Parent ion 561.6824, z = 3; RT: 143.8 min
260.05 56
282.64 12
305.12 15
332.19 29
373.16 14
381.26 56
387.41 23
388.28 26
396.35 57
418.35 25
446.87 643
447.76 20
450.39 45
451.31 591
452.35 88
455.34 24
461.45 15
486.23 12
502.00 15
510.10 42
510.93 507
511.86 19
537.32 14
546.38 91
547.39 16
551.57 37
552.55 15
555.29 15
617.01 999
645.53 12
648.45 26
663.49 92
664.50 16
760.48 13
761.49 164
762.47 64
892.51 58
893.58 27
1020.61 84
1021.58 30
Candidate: [TMTpro]-ITELMQVLK[TMTpro], near certain, 99%
Chemical formula: C64[13C]14H137N13[15N]4O20S
Calculated monoisotopic mass: 1682.0298 Da
Matched intensity: 91%
Bonds covered: 6 of 8
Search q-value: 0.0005
From protein: ATP-binding cassette sub-family D member 3 (ABCD3, P28288)
Location: 391-399
Protein's organism: Homo sapiens
Measured neutral mass: 1682.025 Da
Order taken from the database: T2-E3, V7-L8
Interpreted peaks: 451.31 is y1+; 663.49 is y3+; 332.19 is y3++; 396.35 is y4++; 418.35 is b1+; 648.45 is b3+; 761.49 is b4+; 381.26 is b4++; 892.51 is b5+; 446.87 is b5++; 1020.61 is b6+; 510.93 is b6++; 617.01 is b8++; 546.38 is y2-H2O+; 387.41 is y4-H2O++; 551.57 is b7-H2O++; 452.35 is y1+ isotope; 547.39 is y2-H2O+ isotope; 664.50 is y3+ isotope; 762.47 is b4+ isotope; 893.58 is b5+ isotope; 1021.58 is b6+ isotope

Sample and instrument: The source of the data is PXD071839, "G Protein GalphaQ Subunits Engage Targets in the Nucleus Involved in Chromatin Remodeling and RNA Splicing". Sample origin: Homo sapiens. Sample details: strain: HEK293A; material: cells; extract: streptavidin pulldown of biotinylated proteins; multiplexed conditions: Galphaq(Q209L)-TurboID, Galphaq(wild type)-TurboID, TurboID-CaaX control. The digest was prepared with trypsin. The mass spectrometer used was Orbitrap Fusion, with CID as the fragmentation method. Expect fragment mass errors of up to 0.5 m/z.